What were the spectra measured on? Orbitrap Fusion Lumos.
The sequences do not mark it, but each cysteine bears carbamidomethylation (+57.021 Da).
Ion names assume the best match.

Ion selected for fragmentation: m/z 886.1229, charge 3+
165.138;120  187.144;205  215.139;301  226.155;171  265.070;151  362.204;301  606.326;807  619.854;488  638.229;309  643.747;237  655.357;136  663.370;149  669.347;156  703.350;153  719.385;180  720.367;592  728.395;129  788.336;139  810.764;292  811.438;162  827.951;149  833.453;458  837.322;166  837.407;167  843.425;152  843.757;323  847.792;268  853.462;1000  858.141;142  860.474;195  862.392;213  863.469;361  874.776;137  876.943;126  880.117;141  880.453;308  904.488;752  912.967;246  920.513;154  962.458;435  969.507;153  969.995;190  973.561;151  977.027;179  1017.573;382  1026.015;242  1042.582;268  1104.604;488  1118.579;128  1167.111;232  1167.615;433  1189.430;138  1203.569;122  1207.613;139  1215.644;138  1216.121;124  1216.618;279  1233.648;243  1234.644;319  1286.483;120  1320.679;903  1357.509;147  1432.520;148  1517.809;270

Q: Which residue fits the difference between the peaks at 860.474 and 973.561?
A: Gap: 113.087 | Match: leucine or isoleucine (L/I) | Residue mass: 113.084

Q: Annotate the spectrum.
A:
- 362.204: y3
- 606.326: y5
- 720.367: y6
- 833.453: y7
- 904.488: y8
- 1017.573: y9
- 1104.604: y10
- 1233.648: y11
- 1320.679: y12
- 843.425: y23+++
- 226.155: b2
- 860.474: b8
- 973.561: b9
- 876.943: b16++
- 1026.015: b19++
- 1215.644: y11-H2O
- 1216.618: y11-NH3
- 1167.111: y22-H3PO4++
- 1042.582: b10-H3PO4
- 619.854: b12-H3PO4++
- 663.370: b13-H3PO4++
- 827.951: b16-H3PO4++
- 863.469: b17-H3PO4++
- 977.027: b19-H3PO4++
- 853.462: parent-H3PO4+++
- 880.117: parent-H2O+++
- 880.453: parent-NH3+++
- 843.757: y23+++ M+1
- 1167.615: y22-H3PO4++ M+1
- 1234.644: y11 M+1

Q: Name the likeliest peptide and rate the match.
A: KPPHSQGKIS[+79.9663]PVSESLAINPFSQK [very strong, 98%]